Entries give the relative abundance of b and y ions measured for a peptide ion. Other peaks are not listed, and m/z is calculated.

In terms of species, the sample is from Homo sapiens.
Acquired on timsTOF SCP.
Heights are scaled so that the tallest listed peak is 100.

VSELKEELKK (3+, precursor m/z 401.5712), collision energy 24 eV
275.208 11 y2
316.150 8 b3
387.740 11 y6(2+)
388.292 11 y3
444.282 23 y7(2+)
508.803 25 y8(2+)
517.334 6 y4
552.319 100 y9(2+)
646.377 24 y5
774.472 24 y6
815.415 7 b7
887.556 7 y7

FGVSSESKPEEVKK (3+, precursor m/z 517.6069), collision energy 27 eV
205.097 14 b2
304.166 9 b3
365.211 12 y6(2+)
374.276 10 y3
472.774 3 y8(2+)
478.230 12 b5
537.295 14 y9(2+)
580.812 32 y10(2+)
607.272 2 b6
624.328 100 y11(2+)
632.361 10 y5
673.862 6 y12(2+)
702.372 46 y13(2+)
702.854 38 b13(2+)
729.414 25 y6
822.399 10 b8
857.509 7 y7
944.541 5 y8

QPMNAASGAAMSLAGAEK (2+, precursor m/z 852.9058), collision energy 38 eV
357.159 8 b3
404.214 80 y4
471.202 76 b4
475.251 81 y5
542.239 81 b5
588.335 55 y6
613.276 92 b6
675.367 67 y7
700.308 57 b7
806.408 21 y8
877.445 100 y9
948.482 65 y10
1005.503 67 y11
1163.573 45 y13

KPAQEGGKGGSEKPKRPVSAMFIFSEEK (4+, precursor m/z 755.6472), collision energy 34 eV
276.155 46 y2
405.198 43 y3
492.230 100 y4
499.257 53 b11(2+)
554.293 23 b5
563.778 7 b12(2+)
627.826 49 b13(2+)
639.298 43 y5
668.336 46 b7
752.383 89 y6
770.895 13 y13(2+)
883.469 80 y15(2+)
1030.491 36 y8
1112.575 53 y20(2+)

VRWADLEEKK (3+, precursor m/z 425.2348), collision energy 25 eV
275.208 88 y2
404.250 67 y3
442.256 33 b3
500.248 43 b8(2+)
513.293 79 b4
533.293 67 y4
628.320 60 b5
741.404 100 b6
761.404 36 y6

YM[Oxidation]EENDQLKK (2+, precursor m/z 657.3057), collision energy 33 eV
311.106 98 b2
388.292 46 y3
440.149 72 b3
516.350 47 y4
569.191 100 b4
631.377 64 y5
745.420 44 y6
874.463 40 y7
1003.505 50 y8
1039.404 40 b8

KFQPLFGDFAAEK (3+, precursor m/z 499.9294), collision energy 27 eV
276.155 18 y2
347.193 89 y3
404.229 91 b3
418.230 20 y4
442.711 46 y8(2+)
467.245 51 b8(2+)
501.282 100 b4
565.298 29 y5
614.366 53 b5
680.325 54 y6
737.346 82 y7
761.434 46 b6
818.456 34 b7
884.415 37 y8

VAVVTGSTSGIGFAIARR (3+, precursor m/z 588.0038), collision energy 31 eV
270.181 59 b3
367.227 46 y6(2+)
524.307 51 y10(2+)
574.830 67 y11(2+)
586.378 30 y5
614.351 27 b7
618.346 45 y12(2+)
646.857 59 y13(2+)
697.381 51 y14(2+)
746.915 100 y15(2+)
796.449 50 y16(2+)
831.968 53 y17(2+)